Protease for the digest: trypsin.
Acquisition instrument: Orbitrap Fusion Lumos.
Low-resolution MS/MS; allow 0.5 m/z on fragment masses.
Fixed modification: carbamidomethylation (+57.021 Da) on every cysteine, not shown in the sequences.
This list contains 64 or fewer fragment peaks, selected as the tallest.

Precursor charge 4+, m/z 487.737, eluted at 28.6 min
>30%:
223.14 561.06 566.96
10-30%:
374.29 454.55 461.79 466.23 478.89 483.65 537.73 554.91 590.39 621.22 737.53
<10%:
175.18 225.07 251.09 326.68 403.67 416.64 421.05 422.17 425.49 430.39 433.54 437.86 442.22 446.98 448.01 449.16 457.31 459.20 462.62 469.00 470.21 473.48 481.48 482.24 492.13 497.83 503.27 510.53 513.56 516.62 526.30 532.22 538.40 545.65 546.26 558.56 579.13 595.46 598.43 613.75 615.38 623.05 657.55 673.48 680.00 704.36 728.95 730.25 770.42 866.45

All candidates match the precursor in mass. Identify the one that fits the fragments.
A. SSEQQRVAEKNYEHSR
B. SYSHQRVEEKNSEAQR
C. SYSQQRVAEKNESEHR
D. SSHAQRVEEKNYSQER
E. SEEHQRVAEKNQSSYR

B, i.e. SYSHQRVEEKNSEAQR. Matches (b and y ions) = 5 for A, 21 for B, 10 for C, 6 for D and 10 for E.

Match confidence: 0.99
Marked peaks: 175.18 = y1, 223.14 = a2, 251.09 = b2, 374.29 = y3, 481.48 = y8++, 483.65 = precursor-H2O++++, 503.27 = y4, 566.96 = y14+++, 590.39 = y5, 595.46 = y10++, 621.22 = y15+++, 673.48 = y11++, 704.36 = y6, 737.53 = y12++